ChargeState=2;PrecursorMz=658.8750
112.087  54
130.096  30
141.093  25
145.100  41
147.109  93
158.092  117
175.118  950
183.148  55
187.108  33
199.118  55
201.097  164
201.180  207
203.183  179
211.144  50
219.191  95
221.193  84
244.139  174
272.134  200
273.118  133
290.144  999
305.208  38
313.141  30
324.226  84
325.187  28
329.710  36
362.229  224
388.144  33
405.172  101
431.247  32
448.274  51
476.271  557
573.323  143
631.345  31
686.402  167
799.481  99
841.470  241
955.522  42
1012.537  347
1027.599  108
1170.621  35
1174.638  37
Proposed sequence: (itraq8)-GNPILLDN(deam)R, 99%
PTMs: an iTRAQ 8-plex tag on the N-terminus and deamidation on N8
Formula: C50[13C]7H97N16[15N]O18
Theoretical neutral mass: 1315.7403 Da
Cleavages seen: 8 of 8
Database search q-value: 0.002
Stretches of unproven order: none
Matched peaks:
175.12: y1
290.14: y2
405.17: y3
631.35: y5
841.47: y7
955.52: y8
362.23: b1
476.27: b2
573.32: b3
686.40: b4
799.48: b5
1027.60: b7
158.09: y1-NH3
272.13: y2-H2O
273.12: y2-NH3
388.14: y3-NH3
448.27: a2
183.15: PI-CO internal
211.14: PI internal
324.23: PIL internal
112.09: R-NH3 immonium
305.21: cleaved tag

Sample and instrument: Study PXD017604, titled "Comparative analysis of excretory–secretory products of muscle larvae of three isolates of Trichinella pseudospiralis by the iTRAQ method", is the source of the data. Biological source: Trichinella pseudospiralis. Recorded for this sample: material: excretory-secretory products of muscle larvae; time: muscle larva stage; isolates mixed: USA, Australia, Russia (2 channels each). The peptides come from proteins digested with trypsin. Mass spectrometer: Q Exactive.